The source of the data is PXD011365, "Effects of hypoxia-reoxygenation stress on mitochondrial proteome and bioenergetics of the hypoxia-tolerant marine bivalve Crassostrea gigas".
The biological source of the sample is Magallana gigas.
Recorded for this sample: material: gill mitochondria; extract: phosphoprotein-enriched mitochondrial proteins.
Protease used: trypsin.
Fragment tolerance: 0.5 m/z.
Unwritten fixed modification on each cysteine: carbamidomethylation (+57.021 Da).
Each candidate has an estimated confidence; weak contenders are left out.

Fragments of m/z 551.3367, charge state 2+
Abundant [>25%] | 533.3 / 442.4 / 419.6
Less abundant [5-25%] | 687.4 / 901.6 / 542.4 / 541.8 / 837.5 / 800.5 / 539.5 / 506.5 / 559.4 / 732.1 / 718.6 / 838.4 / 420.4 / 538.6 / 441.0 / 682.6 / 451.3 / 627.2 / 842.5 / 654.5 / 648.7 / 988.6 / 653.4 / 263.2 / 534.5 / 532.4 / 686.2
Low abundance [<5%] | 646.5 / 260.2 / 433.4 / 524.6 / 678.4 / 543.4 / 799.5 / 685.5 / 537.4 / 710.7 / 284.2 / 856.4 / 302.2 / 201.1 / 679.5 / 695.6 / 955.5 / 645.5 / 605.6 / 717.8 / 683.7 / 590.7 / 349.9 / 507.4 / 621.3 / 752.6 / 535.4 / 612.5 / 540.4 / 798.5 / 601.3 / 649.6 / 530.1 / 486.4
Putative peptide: LSTLQWLLK - high, 99%
Formula: C53H88N12O13 | Error: -0.5 ppm | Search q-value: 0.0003 | Residues whose order the peaks leave open: W6-L7
Peak labels: 201.1 b2; 260.2 y2; 284.2 b3-H2O; 302.2 b3; 442.4 y7-H2O(2+); 542.4 parent-H2O(2+); 559.4 y4; 687.4 y5; 800.5 y6; 842.5 b7; 901.6 y7; 955.5 b8; 988.6 y8